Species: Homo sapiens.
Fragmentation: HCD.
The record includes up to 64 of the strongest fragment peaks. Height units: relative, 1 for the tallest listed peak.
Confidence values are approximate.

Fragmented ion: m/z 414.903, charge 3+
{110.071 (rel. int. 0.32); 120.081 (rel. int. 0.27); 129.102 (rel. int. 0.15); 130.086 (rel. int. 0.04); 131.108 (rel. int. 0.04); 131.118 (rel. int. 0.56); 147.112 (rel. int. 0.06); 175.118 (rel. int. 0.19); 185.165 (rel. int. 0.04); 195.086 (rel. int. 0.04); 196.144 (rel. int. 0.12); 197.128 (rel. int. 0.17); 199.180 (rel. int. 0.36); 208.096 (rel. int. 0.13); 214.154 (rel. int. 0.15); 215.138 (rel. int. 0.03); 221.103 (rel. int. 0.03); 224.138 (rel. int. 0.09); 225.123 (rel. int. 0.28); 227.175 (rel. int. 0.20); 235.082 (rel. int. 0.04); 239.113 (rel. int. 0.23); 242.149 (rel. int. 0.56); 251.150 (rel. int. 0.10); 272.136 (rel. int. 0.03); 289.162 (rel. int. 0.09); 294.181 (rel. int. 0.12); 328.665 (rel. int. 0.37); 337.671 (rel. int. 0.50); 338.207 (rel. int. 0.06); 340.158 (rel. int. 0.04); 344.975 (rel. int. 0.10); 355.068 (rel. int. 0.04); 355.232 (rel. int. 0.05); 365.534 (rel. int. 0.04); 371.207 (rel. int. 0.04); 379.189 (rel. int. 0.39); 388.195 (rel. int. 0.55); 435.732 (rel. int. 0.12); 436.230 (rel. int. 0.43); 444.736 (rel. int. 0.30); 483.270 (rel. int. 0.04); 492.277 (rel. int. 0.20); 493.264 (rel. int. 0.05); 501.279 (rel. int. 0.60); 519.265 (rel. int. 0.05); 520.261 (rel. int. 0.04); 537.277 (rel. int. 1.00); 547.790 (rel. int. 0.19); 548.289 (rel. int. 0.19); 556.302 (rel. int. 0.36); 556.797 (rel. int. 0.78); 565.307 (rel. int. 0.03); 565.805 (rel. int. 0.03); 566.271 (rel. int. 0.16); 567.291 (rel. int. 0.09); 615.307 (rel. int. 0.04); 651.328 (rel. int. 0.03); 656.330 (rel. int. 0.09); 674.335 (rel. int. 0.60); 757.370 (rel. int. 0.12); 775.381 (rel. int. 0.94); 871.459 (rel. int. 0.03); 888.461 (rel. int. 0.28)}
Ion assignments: y1 (175.118), y2 (289.162), y3 (436.230), y4 (537.277), y5 (674.335), y5++ (337.671), y6 (775.381), y6++ (388.195), y7 (888.461), y7++ (444.736), y8++ (501.279), y9++ (565.307), b2 (242.149), b3 (355.232), y2-NH3 (272.136), y4-H2O (519.265), y5-H2O (656.330), y5-H2O++ (328.665), y6-H2O (757.370), y6-H2O++ (379.189), y7-H2O++ (435.732), y8-H2O++ (492.277), y9-H2O++ (556.302), y9-NH3++ (556.797), b2-H2O (224.138), b2-NH3 (225.123), b3-NH3 (338.207), a2 (214.154), internal-LT-H2O (197.128), internal-LL-CO (199.180), internal-LT (215.138), internal-TH-H2O (221.103), internal-LL (227.175), internal-TH (239.113), internal-THT (340.158), immonium H (110.071), immonium F (120.081), y9++ M+1 (565.805)
Suggested sequence: LQLLTHTFNR
Probability: 99%
Chemical formula: C56H91N17O15
Monoisotopic mass: 1241.6881 Da
Backbone bonds with an ion: 9 of 9
Protein: Kinesin-like protein KIF1B (KIF1B, O60333)
Location: 1586-1595
Observed mass: 1241.687 Da
Order not fixed by the main ion series: none